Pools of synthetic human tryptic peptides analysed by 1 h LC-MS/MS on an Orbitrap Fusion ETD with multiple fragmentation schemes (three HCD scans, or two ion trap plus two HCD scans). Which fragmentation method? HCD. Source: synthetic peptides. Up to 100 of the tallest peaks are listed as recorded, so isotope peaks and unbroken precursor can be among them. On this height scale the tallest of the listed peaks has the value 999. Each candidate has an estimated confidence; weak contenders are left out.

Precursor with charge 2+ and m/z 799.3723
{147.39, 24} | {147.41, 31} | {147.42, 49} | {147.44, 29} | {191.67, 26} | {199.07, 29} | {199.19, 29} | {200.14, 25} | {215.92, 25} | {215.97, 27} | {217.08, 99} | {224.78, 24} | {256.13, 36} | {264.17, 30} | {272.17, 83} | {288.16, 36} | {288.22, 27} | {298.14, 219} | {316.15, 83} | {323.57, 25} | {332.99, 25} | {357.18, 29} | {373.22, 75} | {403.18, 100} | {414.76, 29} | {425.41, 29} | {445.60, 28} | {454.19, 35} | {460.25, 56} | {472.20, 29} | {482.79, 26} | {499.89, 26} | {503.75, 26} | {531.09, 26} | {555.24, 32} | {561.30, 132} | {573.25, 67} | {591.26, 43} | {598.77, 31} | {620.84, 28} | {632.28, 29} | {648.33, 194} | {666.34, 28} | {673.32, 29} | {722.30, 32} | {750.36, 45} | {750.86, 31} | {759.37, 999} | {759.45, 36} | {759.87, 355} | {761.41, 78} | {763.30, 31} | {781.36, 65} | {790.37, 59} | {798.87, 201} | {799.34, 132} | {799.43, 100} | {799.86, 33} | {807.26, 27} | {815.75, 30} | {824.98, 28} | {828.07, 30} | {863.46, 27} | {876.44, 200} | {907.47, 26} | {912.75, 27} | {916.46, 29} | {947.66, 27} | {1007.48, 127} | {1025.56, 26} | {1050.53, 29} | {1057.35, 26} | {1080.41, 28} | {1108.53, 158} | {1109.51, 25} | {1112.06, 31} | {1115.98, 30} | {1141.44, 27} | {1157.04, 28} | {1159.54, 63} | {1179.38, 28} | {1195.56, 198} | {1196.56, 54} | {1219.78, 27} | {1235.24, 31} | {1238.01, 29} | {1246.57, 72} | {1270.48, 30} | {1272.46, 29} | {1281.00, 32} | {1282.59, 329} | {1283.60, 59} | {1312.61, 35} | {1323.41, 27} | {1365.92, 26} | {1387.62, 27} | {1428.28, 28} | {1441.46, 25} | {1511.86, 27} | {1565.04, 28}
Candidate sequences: {"DTVSSTMDLSTSTPR": "very high, 99%"}
Formula: C63H108N18O28S | Observed mass: 1596.730 Da | Residues the ladder does not order: D1-T2, P14-R15
Matched peaks: 199.07 = b2-H2O, 217.08 = b2, 272.17 = y2, 288.16 = a3, 298.14 = b3-H2O, 316.15 = b3, 373.22 = y3, 403.18 = b4, 460.25 = y4, 472.20 = b5-H2O, 561.30 = y5, 573.25 = b6-H2O, 591.26 = b6, 648.33 = y6, 722.30 = b7, 761.41 = y7, 790.37 = precursor-H2O 2+, 876.44 = y8, 1007.48 = y9, 1108.53 = y10, 1195.56 = y11, 1196.56 = y11 iso1, 1282.59 = y12, 1283.60 = y12 iso1